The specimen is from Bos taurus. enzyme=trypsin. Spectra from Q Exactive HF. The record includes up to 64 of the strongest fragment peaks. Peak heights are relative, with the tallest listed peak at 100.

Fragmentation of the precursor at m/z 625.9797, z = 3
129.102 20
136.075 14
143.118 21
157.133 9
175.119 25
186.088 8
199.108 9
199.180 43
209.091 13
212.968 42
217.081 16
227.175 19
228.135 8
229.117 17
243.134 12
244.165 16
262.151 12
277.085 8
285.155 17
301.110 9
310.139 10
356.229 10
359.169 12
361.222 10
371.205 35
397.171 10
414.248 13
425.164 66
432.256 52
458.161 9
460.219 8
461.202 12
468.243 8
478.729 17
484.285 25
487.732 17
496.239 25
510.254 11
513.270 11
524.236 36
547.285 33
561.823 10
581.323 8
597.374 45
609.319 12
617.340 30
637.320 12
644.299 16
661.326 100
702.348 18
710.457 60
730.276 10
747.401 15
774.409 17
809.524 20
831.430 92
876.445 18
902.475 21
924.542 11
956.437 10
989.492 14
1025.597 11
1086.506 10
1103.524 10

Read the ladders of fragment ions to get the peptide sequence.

A precursor at m/z 625.9797 with charge 3+ means a neutral mass of 1874.917 Da.

y ladder, read from the C-terminal end, beginning with water plus a proton (19.018):
y1 175.119: +156.101 = R
y2 262.151: +87.032 = S
y3 361.222: +99.071 = V
y4 432.256: +71.034 = A
y5 547.285: +115.029 = D
y6 661.326: +114.041 = N
y7 774.409: +113.083 = L/I
y8 831.430: +57.021 = G
y9 902.475: +71.045 = A
y10 989.492: +87.017 = S
Subtract the last y ion from the whole peptide (MH+): 886.43 = unidentified residues

Reading from the N-terminal end, the b series starts at a proton (1.007):
b2 227.175: +226.168 = tentatively L/I + L/I
b? 702.348: +475.173 = unidentified residues

The complement of y 989.492 lies 185.09 from b 702.348: a gap consistent with A + N, or G + Q

From these steps alone: (226.168 Da)(475.173 Da)(185.09 Da)SAGLNDAVSR. Mass does not tell L from I, so L stands for either.

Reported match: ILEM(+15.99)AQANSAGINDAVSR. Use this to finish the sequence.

The gap of 226.168 is IL, calculated 226.168.
The gap of 475.173 is EM(+15.99)AQ, calculated 475.174.
The gap of 185.09 is AN, calculated 185.080.
Calculated mass 1874.916 Da; observed 1874.917 Da.

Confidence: very high, 99%
Ion assignments:
mz,ion
661.326,y6+
831.430,y8+
432.256,y4+
199.180,a2+
547.285,y5+
175.119,y1+
902.475,y9+
227.175,b2+
702.348,b6+
285.155,internal GIN
774.409,y7+
644.299,y6-NH3+
989.492,y10+
414.248,y4-H2O+
262.151,y2+
361.222,y3+
Looks chimeric with: EPTDVIIIHSK, charge 2, m/z 626.35; its peaks: y3+ 371.205, y4+ 484.285, y5+ 597.374, y6+ 710.457, y7+ 809.524, y9+ 1025.597